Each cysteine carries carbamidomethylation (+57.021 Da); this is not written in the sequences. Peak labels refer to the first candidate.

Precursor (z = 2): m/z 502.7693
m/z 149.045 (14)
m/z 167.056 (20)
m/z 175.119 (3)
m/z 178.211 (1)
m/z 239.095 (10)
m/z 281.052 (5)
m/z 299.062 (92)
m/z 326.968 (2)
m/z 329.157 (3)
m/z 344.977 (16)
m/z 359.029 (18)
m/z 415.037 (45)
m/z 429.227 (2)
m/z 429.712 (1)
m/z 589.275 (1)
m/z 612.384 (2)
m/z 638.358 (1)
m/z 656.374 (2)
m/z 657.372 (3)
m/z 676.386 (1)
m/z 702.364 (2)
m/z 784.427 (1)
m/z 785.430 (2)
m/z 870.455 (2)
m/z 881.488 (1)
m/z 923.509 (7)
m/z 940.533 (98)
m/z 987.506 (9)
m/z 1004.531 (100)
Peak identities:
- y1+, 175.119
- y5+, 676.386
- b3+, 329.157
- b5+, 589.275
- b6+, 702.364
- y5-CH4SO+, 612.384
- b6-CH4SO+, 638.358
- precursor+, 1004.531
Match: RGDM(+15.99)LLQR
Confidence in the match: fairly high
Mods: oxidation on M4; Calculated monoisotopic mass: 1003.5233 Da; Mass error: +0.7 ppm; Share of listed intensity explained: 25%; Cleavages seen: 4 of 7; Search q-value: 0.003; Residues the ladder does not order: R1-D3, M4-L5

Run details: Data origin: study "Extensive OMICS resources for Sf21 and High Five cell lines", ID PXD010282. Species listed for the study: Spodoptera frugiperda and Trichoplusia ni. Recorded for this sample: strain: High Five; material: cells; extract: tryptic peptides, high pH reversed-phase prefractionated; method: MaxQuant Andromeda peak list, HCD FTMS. Enzyme: trypsin. Processing: isotope clusters collapsed and converted to charge 1; other peaks left as measured.